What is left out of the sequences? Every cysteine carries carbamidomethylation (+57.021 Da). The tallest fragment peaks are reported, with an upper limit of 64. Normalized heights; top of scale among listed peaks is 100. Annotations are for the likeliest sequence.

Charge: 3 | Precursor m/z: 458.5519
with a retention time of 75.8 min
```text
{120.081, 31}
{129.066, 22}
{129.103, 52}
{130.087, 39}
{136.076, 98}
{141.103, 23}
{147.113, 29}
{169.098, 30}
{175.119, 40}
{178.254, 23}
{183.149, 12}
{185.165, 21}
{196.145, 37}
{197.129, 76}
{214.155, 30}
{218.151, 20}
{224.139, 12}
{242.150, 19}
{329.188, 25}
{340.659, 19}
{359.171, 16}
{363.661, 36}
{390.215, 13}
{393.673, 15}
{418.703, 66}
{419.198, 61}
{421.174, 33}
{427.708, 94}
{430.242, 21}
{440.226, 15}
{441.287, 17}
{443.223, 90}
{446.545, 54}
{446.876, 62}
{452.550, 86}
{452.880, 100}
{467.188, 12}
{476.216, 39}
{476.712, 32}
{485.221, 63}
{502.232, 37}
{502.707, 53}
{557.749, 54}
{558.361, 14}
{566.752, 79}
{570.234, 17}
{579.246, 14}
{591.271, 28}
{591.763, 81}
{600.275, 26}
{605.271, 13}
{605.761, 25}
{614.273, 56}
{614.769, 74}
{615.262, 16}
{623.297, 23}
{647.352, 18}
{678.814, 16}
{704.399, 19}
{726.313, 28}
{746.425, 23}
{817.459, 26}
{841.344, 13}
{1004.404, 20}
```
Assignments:
y_1 +K 147.113
y_2 +A 218.151
y_9²⁺ 485.221
y_10²⁺ +Y 566.752
y_11²⁺ +I 623.297
b_2 +QI 242.150
y_1-H2O 129.103
y_1-NH3 130.087
y_9-H2O²⁺ 476.216
y_9-NH3²⁺ 476.712
y_10-H2O²⁺ 557.749
b_2-H2O 224.139
a_2 214.155
precursor-H2O³⁺ 452.550
precursor-NH3³⁺ 452.880
imm F 120.081
imm Y 136.076
Best candidate: QIYDLFPSGPAK and a calcium ion in place of two protons (+37.947 Da), position not fixed by the fragments
Match confidence: less likely, 35%
Also possible: none of these [more likely than not, 65%]

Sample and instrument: This sample is of Moorella thermoacetica ATCC 39073 origin. Experimental condition: strain: ATCC 39073. The peptides result from digestion with trypsin. Mass spectrometer Orbitrap Fusion Lumos, fragmentation HCD.